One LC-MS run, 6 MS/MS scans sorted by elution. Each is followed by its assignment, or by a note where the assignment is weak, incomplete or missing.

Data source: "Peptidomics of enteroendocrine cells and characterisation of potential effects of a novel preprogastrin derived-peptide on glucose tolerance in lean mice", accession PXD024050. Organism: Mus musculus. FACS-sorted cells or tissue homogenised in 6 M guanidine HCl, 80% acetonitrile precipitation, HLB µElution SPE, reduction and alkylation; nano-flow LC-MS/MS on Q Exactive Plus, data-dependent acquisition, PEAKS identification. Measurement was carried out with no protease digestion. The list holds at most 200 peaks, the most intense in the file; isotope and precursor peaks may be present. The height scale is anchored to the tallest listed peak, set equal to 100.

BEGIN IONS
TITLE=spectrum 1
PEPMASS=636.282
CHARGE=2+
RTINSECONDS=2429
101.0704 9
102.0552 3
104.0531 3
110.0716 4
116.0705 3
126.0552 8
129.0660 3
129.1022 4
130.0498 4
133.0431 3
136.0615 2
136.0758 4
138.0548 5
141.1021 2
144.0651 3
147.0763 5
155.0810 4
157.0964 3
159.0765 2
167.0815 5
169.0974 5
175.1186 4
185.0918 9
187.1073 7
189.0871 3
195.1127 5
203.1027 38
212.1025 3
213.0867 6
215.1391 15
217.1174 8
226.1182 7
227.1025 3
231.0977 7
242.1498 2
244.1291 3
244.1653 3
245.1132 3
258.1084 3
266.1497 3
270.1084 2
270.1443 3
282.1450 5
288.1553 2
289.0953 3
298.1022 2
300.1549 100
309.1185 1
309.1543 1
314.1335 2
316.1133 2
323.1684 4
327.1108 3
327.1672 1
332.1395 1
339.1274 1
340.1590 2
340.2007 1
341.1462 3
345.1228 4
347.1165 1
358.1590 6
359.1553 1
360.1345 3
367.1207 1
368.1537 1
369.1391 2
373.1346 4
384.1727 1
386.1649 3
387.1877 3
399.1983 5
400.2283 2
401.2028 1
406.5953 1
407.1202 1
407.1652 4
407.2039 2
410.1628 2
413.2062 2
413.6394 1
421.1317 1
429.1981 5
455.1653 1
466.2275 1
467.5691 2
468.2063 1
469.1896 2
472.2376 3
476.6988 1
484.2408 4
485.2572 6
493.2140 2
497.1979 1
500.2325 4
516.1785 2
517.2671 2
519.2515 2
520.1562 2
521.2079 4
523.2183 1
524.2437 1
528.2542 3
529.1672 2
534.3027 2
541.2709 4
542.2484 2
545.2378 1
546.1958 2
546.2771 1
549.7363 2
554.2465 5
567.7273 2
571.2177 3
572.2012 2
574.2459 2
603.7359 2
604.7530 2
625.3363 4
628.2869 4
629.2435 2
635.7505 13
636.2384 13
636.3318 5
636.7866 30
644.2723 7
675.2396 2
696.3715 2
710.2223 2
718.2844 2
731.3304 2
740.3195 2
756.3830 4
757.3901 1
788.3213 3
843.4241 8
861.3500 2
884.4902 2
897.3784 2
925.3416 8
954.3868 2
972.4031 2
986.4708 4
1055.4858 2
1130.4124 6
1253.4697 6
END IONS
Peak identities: 203.1027: y2 +PS, 300.1549: y3 +P, 387.1877: y4 +S, 484.2408: y5 +P, 644.2723: y6 +C[+57.0215], 358.1590: b3 +LED, 429.1981: b4 +A, 500.2325: b5 +A, 628.2869: b6 +Q, 788.3213: b7 +C[+57.0215], 972.4031: b9 +PS, 185.0918: y2-H2O, 282.1450: y3-H2O, 466.2275: y5-H2O, 897.3784: y9-NH3, 954.3868: b9-H2O, 215.1391: a2, 401.2028: a4, 472.2376: a5, 195.1127: internal PP, 258.1084: internal DAA, 289.0953: internal QC[+57.0215], 298.1022: internal EDA-H2O, 316.1133: internal EDA, 327.1108: internal C[+57.0215]PS-H2O, 345.1228: internal C[+57.0215]PS, 360.1345: internal AQC[+57.0215], 386.1649: internal DAAQ, 101.0704: immonium Q, 102.0552: immonium E, 133.0431: immonium C(cam)
Matches: {"LEDAAQC[+57.0215]PSPPS": "firm, 99%"}
Formula: C52H82N14O21S | Order taken from the database: L1-D3, P11-S12

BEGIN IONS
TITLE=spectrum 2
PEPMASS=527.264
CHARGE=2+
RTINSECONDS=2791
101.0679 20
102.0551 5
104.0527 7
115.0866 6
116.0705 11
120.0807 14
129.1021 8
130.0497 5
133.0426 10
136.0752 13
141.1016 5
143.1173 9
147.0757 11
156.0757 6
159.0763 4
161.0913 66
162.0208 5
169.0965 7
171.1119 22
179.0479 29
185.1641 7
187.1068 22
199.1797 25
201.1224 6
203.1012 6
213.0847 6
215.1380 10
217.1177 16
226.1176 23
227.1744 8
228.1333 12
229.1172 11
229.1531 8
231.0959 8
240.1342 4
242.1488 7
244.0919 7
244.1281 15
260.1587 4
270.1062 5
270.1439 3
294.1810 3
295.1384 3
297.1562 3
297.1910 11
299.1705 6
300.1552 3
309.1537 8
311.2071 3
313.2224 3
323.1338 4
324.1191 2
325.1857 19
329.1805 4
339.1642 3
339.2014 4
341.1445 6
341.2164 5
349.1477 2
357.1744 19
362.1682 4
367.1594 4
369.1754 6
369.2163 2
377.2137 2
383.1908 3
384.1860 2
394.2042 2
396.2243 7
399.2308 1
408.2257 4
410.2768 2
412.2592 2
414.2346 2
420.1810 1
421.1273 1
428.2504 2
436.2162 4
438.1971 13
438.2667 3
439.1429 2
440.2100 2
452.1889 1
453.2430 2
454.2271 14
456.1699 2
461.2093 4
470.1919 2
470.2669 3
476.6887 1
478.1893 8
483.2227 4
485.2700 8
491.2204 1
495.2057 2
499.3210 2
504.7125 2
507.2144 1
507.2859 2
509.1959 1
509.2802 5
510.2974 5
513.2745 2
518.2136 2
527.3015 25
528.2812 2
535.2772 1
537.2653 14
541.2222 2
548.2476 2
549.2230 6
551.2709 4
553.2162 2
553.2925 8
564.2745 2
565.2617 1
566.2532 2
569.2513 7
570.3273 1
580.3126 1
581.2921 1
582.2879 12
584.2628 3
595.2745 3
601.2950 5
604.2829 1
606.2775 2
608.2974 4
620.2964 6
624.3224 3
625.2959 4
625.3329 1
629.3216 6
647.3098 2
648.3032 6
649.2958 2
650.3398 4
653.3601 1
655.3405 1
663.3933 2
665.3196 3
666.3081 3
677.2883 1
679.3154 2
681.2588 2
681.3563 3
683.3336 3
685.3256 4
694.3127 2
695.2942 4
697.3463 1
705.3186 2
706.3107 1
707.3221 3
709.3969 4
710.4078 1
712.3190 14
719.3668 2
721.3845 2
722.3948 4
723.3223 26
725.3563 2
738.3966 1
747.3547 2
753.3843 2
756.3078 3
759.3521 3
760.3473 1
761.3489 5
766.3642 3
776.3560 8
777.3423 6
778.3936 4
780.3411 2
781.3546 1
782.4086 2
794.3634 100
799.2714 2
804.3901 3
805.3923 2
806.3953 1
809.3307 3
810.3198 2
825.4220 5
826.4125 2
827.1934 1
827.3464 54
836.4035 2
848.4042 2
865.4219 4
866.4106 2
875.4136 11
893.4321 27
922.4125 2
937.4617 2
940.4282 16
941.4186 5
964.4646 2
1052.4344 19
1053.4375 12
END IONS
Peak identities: 161.0913: y2 +AA, 260.1587: y3 +V, 485.2700: y6 +PGA, 697.3463: y8 +PD, 940.4282: y10 +DQ, 229.1172: b2 +LD, 357.1744: b3 +Q, 454.2271: b4 +P, 569.2513: b5 +D, 666.3081: b6 +P, 723.3223: b7 +G, 794.3634: b8 +A, 893.4321: b9 +V, 964.4646: b10 +A, 242.1488: y3-H2O, 582.2879: y7-H2O, 922.4125: y10-H2O, 339.1642: b3-H2O, 436.2162: b4-H2O, 705.3186: b7-H2O, 776.3560: b8-H2O, 777.3423: b8-NH3, 875.4136: b9-H2O, 201.1224: a2, 329.1805: a3, 766.3642: a8, 226.1176: internal PGA, 228.1333: internal GAV, 270.1062: internal DPG, 299.1705: internal GAVA, 325.1857: internal PGAV, 341.1445: internal DQP, 367.1594: internal PDPG, 396.2243: internal PGAVA, 438.1971: internal QPDP, 456.1699: internal DQPD, 537.2653: internal PDPGAV
Matches: {"LDQPDPGAVAA": "firm, 99%"}
Formula: C45H72N12O17 | Order taken from the database: none

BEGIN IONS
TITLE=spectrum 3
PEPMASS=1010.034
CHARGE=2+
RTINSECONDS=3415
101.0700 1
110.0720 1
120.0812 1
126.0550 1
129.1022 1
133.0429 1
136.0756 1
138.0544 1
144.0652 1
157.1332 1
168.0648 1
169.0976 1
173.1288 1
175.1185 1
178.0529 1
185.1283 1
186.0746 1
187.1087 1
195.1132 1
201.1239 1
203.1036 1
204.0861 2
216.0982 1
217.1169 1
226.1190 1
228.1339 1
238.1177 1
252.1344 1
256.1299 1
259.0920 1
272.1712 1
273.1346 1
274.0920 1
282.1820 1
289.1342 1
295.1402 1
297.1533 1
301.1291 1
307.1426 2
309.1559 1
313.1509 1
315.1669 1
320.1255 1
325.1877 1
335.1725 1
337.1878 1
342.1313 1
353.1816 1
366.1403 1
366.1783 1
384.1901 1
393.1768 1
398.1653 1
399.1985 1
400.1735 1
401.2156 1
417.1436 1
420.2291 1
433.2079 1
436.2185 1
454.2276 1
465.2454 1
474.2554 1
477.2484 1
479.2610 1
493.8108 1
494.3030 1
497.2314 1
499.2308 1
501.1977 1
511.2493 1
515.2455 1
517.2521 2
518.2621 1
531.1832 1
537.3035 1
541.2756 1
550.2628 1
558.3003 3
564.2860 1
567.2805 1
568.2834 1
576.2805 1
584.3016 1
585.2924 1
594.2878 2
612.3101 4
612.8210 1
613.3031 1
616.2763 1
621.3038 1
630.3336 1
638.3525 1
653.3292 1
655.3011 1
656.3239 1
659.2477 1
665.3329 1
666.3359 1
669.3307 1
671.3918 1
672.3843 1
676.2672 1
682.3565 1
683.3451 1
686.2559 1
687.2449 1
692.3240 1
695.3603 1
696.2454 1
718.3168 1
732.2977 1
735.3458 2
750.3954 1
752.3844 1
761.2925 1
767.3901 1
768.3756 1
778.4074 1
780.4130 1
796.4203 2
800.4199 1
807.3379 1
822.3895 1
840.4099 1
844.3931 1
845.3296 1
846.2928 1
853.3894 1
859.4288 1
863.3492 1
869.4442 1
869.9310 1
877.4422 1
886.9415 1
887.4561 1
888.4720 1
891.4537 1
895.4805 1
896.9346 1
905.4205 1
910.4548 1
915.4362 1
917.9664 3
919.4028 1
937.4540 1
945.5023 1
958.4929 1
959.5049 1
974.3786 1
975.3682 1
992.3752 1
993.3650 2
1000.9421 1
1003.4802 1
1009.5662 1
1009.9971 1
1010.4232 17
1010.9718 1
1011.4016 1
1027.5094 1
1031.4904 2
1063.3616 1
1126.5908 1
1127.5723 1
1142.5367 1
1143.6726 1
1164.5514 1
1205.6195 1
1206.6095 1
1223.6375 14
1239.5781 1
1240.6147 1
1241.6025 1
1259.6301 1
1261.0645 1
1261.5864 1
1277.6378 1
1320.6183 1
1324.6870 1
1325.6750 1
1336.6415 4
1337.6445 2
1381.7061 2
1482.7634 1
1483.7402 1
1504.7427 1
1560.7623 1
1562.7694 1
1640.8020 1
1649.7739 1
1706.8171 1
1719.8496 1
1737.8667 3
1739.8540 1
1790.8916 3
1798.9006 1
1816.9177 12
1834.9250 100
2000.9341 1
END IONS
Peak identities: 175.1185: y1 +R, 558.3003: y5, 800.4199: y7 +EL, 887.4561: y8 +S, 958.4929: y9 +A, 1126.5908: y11 +PA, 1223.6375: y12 +P, 1324.6870: y13 +T, 1381.7061: y14 +G, 1482.7634: y15 +T, 1737.8667: y18 +PGT, 869.4442: y18^2+, 1834.9250: y19 +P, 917.9664: y19^2+, 185.1283: b2 +AL, 282.1820: b3 +P, 537.3035: b6 +PGT, 638.3525: b7 +T, 796.4203: b9 +GT, 541.2756: y5-NH3, 1205.6195: y12-H2O, 1206.6095: y12-NH3, 682.3565: y14-H2O^2+, 1719.8496: y18-H2O, 1816.9177: y19-H2O, 778.4074: b9-H2O, 157.1332: a2, 169.0976: internal PA, 195.1132: internal PP, 203.1036: internal TT, 216.0982: internal SQ, 238.1177: internal PGT-H2O, 252.1344: internal PPG, 256.1299: internal PGT, 337.1878: internal PPAA, 353.1816: internal PPGT, 384.1901: internal PASQ, 454.2276: internal PPGTT, 511.2493: internal PPGTTG, 515.2455: internal PGTTGT, 101.0700: immonium Q, 959.5049: y9 iso1
Matches: {"ALPPGTTGTPPAASELPASQR": "good, 90%"}
Formula: C87H143N25O30 | Order taken from the database: A1-L2, P4-T6, P11-A12, E15-L16, P17-Q20

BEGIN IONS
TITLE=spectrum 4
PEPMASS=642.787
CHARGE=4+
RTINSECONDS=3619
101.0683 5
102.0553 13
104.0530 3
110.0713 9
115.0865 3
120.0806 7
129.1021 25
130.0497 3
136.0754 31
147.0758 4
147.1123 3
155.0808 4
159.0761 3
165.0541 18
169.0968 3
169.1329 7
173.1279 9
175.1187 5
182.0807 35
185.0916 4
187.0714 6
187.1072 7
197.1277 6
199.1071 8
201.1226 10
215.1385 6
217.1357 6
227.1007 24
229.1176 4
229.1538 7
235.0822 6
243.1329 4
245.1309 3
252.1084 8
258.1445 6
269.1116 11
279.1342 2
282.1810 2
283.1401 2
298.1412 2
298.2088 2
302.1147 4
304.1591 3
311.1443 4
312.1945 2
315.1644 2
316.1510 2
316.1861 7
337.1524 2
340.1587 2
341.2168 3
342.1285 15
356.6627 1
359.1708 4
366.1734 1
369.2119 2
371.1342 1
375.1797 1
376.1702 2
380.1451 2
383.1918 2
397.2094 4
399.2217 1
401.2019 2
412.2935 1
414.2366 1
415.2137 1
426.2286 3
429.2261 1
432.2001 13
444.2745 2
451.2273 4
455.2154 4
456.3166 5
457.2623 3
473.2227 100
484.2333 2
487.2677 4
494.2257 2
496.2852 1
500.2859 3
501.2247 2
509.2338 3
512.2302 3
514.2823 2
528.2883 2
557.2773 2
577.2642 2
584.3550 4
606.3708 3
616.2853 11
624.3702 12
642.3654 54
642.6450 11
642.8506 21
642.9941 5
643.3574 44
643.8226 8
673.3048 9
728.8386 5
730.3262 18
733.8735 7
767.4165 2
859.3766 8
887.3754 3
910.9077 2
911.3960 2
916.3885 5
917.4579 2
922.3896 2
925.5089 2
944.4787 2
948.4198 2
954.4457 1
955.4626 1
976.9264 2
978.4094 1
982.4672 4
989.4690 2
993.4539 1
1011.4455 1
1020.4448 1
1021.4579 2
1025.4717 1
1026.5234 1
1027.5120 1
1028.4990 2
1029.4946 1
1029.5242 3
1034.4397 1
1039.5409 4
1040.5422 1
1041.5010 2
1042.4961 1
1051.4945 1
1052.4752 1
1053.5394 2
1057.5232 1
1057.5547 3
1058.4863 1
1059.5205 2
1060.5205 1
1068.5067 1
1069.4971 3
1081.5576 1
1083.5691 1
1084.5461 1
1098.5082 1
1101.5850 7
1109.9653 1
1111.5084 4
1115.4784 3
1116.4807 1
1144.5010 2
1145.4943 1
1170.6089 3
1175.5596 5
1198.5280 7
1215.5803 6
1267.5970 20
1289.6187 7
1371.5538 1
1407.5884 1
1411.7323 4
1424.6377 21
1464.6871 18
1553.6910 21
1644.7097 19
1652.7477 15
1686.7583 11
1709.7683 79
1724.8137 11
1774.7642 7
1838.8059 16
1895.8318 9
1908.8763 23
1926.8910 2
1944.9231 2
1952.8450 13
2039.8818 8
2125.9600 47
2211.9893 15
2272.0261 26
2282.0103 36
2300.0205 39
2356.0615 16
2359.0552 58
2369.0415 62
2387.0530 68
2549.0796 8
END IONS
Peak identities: 182.0807: y1 +Y, 269.1116: y2 +S, 1198.5280: y10, 1424.6377: y12 +PE, 1553.6910: y13 +E, 1652.7477: y14 +V, 1709.7683: y15 +G, 1838.8059: y16 +E, 1895.8318: y17 +G, 948.4198: y17^2+, 1952.8450: y18 +G, 976.9264: y18^2+, 2039.8818: y19 +S, 1020.4448: y19^2+, 375.1797: b3 +SRM, 432.2001: b4 +G, 616.2853: b6 +PS, 673.3048: b7 +G, 337.1524: b7^2+, 730.3262: b8 +G, 859.3766: b9 +E, 916.3885: b10 +G, 1144.5010: b12 +VE, 2125.9600: b20, 2300.0205: b22 +SS, 2387.0530: b23 +S, 910.9077: y16-H2O^2+, 911.3960: y16-NH3^2+, 1011.4455: y19-H2O^2+, 512.2302: b5-NH3, 356.6627: b8-H2O^2+, 2282.0103: b22-H2O, 2369.0415: b23-H2O, 2272.0261: a22, 2359.0552: a23, 155.0808: internal GP, 159.0761: internal GE-CO, 185.0916: internal PS, 187.0714: internal GE, 199.1071: internal EP-CO, 201.1226: internal VE-CO, 227.1007: internal EP, 229.1176: internal VE, 383.1918: internal GVEP, 455.2154: internal VEPE, 102.0553: immonium E, 104.0530: immonium M, 136.0754: immonium Y, 1145.4943: b12 iso1
Matches: {"SRMGPSGGEGVEPERREAQDSSSY": "firm, 99%"}
Formula: C102H162N34O42S | Order taken from the database: S1-M3, P13-E14, R15-D20

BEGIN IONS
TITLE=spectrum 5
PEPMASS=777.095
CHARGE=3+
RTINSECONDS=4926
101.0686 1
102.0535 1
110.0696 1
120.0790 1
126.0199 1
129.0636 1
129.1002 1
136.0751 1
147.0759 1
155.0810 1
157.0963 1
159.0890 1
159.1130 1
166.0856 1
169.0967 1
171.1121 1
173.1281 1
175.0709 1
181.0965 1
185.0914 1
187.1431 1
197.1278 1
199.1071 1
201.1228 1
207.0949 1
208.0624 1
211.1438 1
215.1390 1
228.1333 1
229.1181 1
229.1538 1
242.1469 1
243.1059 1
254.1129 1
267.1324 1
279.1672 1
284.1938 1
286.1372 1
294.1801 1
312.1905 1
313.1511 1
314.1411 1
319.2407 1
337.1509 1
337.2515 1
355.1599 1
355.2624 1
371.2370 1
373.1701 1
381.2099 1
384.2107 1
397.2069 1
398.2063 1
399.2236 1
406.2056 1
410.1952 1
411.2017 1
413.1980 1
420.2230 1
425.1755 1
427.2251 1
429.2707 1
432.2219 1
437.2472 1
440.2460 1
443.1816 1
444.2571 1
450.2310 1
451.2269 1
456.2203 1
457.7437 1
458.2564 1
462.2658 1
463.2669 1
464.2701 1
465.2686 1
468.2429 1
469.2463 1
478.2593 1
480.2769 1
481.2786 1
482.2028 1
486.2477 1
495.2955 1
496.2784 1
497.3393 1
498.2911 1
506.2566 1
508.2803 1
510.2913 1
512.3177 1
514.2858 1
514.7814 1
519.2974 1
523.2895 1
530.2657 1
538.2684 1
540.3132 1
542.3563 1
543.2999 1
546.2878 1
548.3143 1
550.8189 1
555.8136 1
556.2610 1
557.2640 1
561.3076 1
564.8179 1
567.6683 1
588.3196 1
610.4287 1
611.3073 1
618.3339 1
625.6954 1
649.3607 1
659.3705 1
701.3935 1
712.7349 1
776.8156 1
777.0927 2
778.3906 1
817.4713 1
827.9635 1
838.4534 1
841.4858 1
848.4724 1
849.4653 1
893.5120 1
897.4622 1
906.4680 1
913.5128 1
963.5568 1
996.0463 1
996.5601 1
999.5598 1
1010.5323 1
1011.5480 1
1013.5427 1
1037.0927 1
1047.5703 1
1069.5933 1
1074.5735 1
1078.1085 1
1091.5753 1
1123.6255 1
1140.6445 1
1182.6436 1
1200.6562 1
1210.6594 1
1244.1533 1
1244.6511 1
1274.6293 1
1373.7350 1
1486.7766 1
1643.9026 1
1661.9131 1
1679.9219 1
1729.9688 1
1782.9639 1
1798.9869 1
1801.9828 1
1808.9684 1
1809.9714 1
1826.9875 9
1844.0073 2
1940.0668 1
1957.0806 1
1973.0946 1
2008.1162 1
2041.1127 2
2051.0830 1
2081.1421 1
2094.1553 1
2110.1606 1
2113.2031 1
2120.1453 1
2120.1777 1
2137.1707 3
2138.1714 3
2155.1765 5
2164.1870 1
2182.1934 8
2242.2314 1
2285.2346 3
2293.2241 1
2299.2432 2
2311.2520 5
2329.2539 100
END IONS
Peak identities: 166.0856: y1 +F, 267.1324: y2 +T, 611.3073: y5 +RTS, 384.2107: y6^2+ +R, 457.7437: y7^2+ +F, 514.2858: y8^2+ +L, 1140.6445: y9 +L, 1844.0073: y15, 1957.0806: y16 +I, 2155.1765: y18 +PT, 1078.1085: y18^2+, 2242.2314: y19 +S, 175.0709: b2 +SS, 373.1701: b4 +PT, 486.2477: b5 +I, 2164.1870: b19, 897.4622: y7-NH3, 1010.5323: y8-NH3, 1123.6255: y9-NH3, 1210.6594: y10-NH3, 1373.7350: y11-NH3, 1486.7766: y12-NH3, 1729.9688: y14-NH3, 1826.9875: y15-NH3, 913.5128: y15-H2O^2+, 1940.0668: y16-NH3, 2041.1127: y17-NH3, 2137.1707: y18-H2O, 1069.5933: y18-NH3^2+, 254.1129: b3-H2O, 355.1599: b4-H2O, 468.2429: b5-H2O, 147.0759: a2, 777.0927: precursor^3+, 2329.2539: precursor, 120.0790: immonium F, 136.0751: immonium Y, 469.2463: b5-H2O iso1, 2138.1714: y18-H2O iso1
Matches: {"SSPTIPSRLYSLLFRRTSTF": "tentative, 60%"}

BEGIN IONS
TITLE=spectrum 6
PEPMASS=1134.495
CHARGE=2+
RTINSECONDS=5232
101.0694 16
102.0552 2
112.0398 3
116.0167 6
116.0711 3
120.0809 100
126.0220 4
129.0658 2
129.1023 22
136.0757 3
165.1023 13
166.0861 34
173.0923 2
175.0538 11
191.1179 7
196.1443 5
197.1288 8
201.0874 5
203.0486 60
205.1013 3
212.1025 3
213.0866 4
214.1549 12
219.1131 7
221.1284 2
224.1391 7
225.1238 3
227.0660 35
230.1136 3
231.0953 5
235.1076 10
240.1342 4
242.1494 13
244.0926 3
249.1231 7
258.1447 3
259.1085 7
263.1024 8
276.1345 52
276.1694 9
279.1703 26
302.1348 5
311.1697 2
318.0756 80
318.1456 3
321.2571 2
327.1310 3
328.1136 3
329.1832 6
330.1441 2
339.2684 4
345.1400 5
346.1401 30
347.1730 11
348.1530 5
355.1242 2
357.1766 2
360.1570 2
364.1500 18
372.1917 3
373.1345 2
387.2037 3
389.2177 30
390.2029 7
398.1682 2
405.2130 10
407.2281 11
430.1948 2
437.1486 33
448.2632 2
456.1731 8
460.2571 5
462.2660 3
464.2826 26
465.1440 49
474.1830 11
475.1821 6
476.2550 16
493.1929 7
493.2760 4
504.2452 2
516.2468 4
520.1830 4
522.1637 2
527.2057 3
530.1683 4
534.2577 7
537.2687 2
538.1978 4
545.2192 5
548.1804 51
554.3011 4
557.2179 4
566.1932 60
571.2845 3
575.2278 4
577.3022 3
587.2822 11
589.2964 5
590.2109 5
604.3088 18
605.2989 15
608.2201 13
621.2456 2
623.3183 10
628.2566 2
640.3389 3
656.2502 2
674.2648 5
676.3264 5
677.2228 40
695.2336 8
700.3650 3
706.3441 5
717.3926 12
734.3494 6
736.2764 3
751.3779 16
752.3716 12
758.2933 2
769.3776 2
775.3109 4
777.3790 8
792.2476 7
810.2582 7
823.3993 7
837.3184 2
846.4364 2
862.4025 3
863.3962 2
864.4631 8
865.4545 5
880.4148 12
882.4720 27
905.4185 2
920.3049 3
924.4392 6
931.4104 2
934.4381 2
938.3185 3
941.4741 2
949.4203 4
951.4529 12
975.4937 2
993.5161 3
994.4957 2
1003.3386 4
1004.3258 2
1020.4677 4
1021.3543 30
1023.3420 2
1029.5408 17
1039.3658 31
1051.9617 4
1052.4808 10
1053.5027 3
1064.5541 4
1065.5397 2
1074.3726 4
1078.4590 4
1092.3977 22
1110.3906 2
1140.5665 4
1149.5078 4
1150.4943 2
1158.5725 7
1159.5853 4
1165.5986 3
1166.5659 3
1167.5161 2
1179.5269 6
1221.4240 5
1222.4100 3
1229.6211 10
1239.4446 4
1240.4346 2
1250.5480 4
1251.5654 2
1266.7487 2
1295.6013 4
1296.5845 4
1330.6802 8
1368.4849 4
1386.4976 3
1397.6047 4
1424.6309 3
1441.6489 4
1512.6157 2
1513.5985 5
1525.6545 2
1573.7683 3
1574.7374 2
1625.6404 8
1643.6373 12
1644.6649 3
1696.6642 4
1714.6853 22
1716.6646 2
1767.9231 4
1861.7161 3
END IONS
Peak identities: 166.0861: y1 +F, 279.1703: y2 +L, 407.2281: y3 +Q, 554.3011: y4 +F, 882.4720: y7 +KEA, 1029.5408: y8 +F, 1158.5725: y9 +E, 1229.6211: y10 +A, 203.0486: b1 +[+42.0106]-C[+57.0215], 318.0756: b2 +D, 465.1440: b3 +F, 566.1932: b4 +T, 695.2336: b5 +E, 810.2582: b6 +D, 938.3185: b7 +Q, 1039.3658: b8 +T, 1239.4446: b10 +AE, 1714.6853: b14, 1051.9617: b17^2+ +FQL, 389.2177: y3-H2O, 390.2029: y3-NH3, 537.2687: y4-NH3, 864.4631: y7-H2O, 1140.5665: y9-H2O, 571.2845: y9-NH3^2+, 548.1804: b4-H2O, 677.2228: b5-H2O, 792.2476: b6-H2O, 920.3049: b7-H2O, 1021.3543: b8-H2O, 1092.3977: b9-H2O, 1222.4100: b10-NH3, 1625.6404: b13-H2O, 175.0538: a1, 437.1486: a3, 538.1978: a4, 173.0923: internal TA, 191.1179: internal AF-CO, 201.0874: internal AE, 212.1025: internal QT-H2O, 213.0866: internal TE-H2O, 214.1549: internal QL-CO, 219.1131: internal AF, 221.1284: internal FT-CO, 230.1136: internal QT, 231.0953: internal TE, 235.1076: internal DF-CO, 240.1342: internal KE-H2O, 242.1494: internal QL, 244.0926: internal DQ, 249.1231: internal FT, 258.1447: internal KE, 263.1024: internal DF, 276.1345: internal FQ, 276.1694: internal FK, 302.1348: internal TAE, 311.1697: internal KEA-H2O, 327.1310: internal DQT-H2O, 329.1832: internal KEA, 330.1441: internal AEF-H2O, 345.1400: internal DQT, 346.1401: internal DFT-H2O, 347.1730: internal AFQ, 348.1530: internal AEF, 355.1242: internal EDQ-H2O, 364.1500: internal DFT, 373.1345: internal EDQ, 387.2037: internal EFK-H2O, 405.2130: internal EFK, 430.1948: internal QTAE, 460.2571: internal AFQL, 474.1830: internal TEDQ, 493.1929: internal DFTE, 534.2577: internal EFKE, 101.0694: immonium Q, 102.0552: immonium E, 120.0809: immonium F, 475.1821: internal TEDQ iso1, 1159.5853: y9 iso1
Matches: {"[+42.0106]-C[+57.0215]DFTEDQTAEFKEAFQLF": "firm, 99%"}
Formula: C102H142N22O35S | Order taken from the database: K12-A14